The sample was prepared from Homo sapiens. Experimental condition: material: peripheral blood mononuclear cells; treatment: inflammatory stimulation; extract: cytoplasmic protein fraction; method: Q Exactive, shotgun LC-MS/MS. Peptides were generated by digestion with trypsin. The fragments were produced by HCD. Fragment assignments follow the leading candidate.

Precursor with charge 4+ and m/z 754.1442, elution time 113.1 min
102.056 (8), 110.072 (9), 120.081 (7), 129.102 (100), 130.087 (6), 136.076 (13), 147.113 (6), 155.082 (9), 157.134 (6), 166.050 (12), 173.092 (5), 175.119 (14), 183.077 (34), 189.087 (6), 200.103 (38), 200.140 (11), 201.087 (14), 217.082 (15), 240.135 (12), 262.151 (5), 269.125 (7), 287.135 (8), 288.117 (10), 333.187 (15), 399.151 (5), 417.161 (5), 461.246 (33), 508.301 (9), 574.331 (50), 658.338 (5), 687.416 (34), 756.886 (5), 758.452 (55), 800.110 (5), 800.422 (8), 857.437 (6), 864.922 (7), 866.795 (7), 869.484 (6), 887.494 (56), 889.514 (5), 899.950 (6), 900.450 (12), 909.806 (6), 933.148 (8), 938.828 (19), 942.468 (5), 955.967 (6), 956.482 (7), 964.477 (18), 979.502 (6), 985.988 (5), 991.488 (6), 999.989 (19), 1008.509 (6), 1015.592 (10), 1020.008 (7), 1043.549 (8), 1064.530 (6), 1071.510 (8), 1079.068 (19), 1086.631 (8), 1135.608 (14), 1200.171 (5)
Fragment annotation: 102.056 (Imm-E) | 173.092 (internal EA-CO) | 175.119 (y1) | 183.077 (b2-NH3) | 189.087 (internal SE-CO) | 200.103 (b2) | 200.140 (internal AK) | 201.087 (internal EA) | 217.082 (internal SE) | 262.151 (y2) | 269.125 (b3-H2O) | 287.135 (b3) | 288.117 (internal SEA) | 333.187 (y3) | 399.151 (b4-NH3) | 417.161 (internal SEAE) | 461.246 (y4) | 508.301 (y9^2) | 574.331 (y5) | 687.416 (y6) | 758.452 (y7) | 800.110 (y21^3) | 857.437 (b8) | 866.795 (y23^3) | 869.484 (y8-H2O) | 887.494 (y8) | 899.950 (b16^2) | 909.806 (y24^3) | 938.828 (y25^3) | 955.967 (b17-NH3^2) | 964.477 (b17^2) | 979.502 (y17^2) | 999.989 (b18^2) | 1015.592 (y9) | 1043.549 (y18^2) | 1079.068 (y19^2) | 1086.631 (y10) | 1135.608 (y20^2)
Potential peptides:
- AQSEAEKLAKERQEAEEAKEALLQASR (very high, 99%)
Formula: C125H213N39O47
Precursor mass error: +0.0 ppm
Matched intensity: 68%
Bond coverage: 19 of 26
Protein match: Moesin (MSN, P26038)
Location: 382-408
Measured neutral mass: 3012.548 Da